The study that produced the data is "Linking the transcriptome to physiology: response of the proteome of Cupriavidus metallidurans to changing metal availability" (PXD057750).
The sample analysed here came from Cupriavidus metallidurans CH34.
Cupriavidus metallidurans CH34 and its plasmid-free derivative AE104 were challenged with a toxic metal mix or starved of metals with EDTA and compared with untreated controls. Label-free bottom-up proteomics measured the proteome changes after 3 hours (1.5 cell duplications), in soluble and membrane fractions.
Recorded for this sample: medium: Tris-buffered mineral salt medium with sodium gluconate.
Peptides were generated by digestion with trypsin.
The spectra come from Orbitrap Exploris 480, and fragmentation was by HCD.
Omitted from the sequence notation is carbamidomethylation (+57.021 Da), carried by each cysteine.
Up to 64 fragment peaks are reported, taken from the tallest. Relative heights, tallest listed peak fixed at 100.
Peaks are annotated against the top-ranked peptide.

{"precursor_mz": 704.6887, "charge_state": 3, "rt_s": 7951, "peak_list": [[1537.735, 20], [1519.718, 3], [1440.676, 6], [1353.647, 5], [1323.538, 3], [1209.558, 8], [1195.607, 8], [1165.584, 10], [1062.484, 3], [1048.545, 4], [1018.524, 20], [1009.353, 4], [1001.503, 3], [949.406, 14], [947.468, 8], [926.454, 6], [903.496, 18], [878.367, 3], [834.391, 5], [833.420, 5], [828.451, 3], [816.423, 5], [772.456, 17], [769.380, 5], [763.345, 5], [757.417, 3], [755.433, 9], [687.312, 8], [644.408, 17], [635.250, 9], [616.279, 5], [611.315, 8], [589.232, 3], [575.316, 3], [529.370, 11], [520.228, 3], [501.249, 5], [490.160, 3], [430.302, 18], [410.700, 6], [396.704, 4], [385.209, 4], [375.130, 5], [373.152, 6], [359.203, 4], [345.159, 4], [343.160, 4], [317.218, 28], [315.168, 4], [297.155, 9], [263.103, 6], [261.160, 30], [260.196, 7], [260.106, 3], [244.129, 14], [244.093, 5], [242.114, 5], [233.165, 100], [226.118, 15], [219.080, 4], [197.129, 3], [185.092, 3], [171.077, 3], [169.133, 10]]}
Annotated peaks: 260.196 is y2 | 317.218 is y3 | 430.302 is y4 | 529.370 is y5 | 772.456 is y7 | 903.496 is y8 | 1018.524 is y9 | 1165.584 is y10 | 1353.647 is y12 | 1440.676 is y13 | 1537.735 is y14 | 769.380 is y14++ | 833.420 is y15++ | 926.454 is y17++ | 261.160 is b2 | 575.316 is b5 | 816.423 is b8 | 947.468 is b9 | 1209.558 is b11 | 755.433 is y7-NH3 | 1001.503 is y9-NH3 | 501.249 is y9-NH3++ | 1519.718 is y14-H2O | 233.165 is a2 | 185.092 is internal PS | 242.114 is internal PSG | 244.093 is internal QD | 244.129 is internal DK | 260.106 is internal MQ | 263.103 is internal FD | 315.168 is internal ADK | 343.160 is internal QDV | 373.152 is internal PSGM | 375.130 is internal DMQ | 385.209 is internal DVLG | 490.160 is internal DMQD | 635.250 is internal PSGMFD
Candidate: FLADKPSGMFDMQDVLGLK 99%
Modified residues: none; Monoisotopic mass: 2111.0431 Da; Taxon: Cupriavidus metallidurans; Precursor neutral mass: 2111.044 Da